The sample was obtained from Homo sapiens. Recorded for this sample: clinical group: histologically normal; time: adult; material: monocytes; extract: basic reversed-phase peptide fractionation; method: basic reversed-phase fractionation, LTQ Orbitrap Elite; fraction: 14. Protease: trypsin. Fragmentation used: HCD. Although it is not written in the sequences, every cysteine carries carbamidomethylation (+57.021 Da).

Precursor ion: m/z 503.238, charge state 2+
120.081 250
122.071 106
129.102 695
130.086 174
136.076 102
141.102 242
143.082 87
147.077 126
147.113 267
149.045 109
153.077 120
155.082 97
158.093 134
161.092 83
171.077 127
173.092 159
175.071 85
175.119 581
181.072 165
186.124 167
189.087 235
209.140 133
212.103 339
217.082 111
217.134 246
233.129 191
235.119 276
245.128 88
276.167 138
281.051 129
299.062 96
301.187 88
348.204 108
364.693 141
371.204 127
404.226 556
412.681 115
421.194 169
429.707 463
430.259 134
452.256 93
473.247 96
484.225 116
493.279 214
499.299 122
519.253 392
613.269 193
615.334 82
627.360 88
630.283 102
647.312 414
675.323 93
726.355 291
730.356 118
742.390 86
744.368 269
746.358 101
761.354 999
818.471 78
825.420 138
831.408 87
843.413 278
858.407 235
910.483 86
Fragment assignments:
120.081: immonium F
158.093: y1-NH3
175.119: y1
217.134: a2
245.128: b2
276.167: y2
404.226: y3
421.194: y7-NH3(2+)
429.707: y7(2+)
519.253: y4
630.283: y5-NH3
647.312: y5
761.354: y6
858.407: y7
Peptide matches:
- FPNQN[+0.9840]QTR (0.80)
- FPNQNQ[+0.9840]TR (0.10)
Too few site-determining ions to place the modification firmly.